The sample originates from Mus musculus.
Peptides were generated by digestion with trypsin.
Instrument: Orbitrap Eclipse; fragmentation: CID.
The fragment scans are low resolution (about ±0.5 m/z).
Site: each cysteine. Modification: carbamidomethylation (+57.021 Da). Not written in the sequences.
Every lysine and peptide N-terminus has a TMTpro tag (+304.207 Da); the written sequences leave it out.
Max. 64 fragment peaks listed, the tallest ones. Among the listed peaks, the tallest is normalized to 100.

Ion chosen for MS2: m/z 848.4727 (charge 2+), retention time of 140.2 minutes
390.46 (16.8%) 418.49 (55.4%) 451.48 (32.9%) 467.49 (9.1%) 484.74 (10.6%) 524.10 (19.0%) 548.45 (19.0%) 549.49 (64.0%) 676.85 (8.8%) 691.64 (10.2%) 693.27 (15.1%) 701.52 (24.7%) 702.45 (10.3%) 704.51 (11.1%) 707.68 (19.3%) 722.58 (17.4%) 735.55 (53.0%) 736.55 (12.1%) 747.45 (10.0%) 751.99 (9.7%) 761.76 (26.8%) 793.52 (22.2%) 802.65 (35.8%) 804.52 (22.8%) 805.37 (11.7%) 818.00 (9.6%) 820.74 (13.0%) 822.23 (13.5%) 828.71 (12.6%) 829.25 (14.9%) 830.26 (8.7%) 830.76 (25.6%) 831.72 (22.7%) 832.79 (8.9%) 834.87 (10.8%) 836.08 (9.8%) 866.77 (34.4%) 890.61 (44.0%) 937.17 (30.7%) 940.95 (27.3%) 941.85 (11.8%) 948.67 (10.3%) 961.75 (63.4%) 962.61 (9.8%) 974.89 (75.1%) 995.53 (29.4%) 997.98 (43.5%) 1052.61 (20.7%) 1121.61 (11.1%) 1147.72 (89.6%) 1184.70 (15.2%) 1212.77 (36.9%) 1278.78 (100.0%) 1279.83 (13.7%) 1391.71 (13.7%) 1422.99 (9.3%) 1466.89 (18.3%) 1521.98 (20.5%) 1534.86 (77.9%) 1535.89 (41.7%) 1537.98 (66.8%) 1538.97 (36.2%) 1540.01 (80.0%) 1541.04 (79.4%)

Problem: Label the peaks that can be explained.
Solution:
ion	m/z
y6	701.52
y8	961.75
y9	1147.72
y10	1278.78
b1	418.49
b2	549.49
b3	735.55
b6	1052.61
b7	1212.77
b9	1422.99
b10	1521.98
y4-NH3	467.49
a1	390.46
a3	707.68
y6 iso1	702.45
b3 iso1	736.55
y8 iso1	962.61
y10 iso1	1279.83

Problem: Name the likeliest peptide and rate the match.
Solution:
#1 LMWLFGCPLVR - 99%

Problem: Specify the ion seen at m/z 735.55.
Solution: The ion b3 accounts for m/z 735.55: the first 3 residues (LMW), charge 1+.